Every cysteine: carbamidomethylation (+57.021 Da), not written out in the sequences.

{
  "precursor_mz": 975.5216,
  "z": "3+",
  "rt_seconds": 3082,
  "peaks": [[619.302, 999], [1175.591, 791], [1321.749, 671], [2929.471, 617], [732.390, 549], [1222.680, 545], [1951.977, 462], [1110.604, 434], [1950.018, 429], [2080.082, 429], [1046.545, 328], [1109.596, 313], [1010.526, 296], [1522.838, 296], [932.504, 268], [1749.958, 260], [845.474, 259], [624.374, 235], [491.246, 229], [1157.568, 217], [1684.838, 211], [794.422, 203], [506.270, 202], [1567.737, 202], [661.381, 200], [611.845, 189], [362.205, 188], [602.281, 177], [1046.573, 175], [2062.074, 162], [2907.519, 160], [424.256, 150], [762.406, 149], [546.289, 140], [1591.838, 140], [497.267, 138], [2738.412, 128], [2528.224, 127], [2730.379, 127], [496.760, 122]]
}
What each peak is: y3 at 362.205, b5 at 424.256, y4 at 491.246, y5-NH3 at 602.281, y5 at 619.302, b7 at 624.374, y6 at 732.390, y7 at 845.474, y8 at 932.504, b11 at 1010.526, y9 at 1046.545, b12 at 1109.596, y10 at 1175.591, b13 at 1222.680, b14 at 1321.749, b16 at 1522.838, y15-H2O at 1684.838, b18 at 1749.958, b21-H2O at 2062.074, b21 at 2080.082
Candidates, best first:
  IGPGVSLGNNTVIVNSNIENSLIQENTK (confidence 99%)
Elemental formula: C124H210N36O45 | Intensity explained: 62% | Bond coverage: 15 of 27 | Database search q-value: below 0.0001 | Measured neutral mass: 2923.543 Da | Order not shown by the fragments: I1-V5, S6-L7, G8-T11, N15-S16, N17-I18, N26-K28

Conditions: This one is from Chryseobacterium nematophagum. Sample details: material: culture supernatant (secreted proteins); time: overnight culture; extract: TCA precipitation. Proteolysis was carried out with trypsin. MS/MS acquired on timsTOF HT.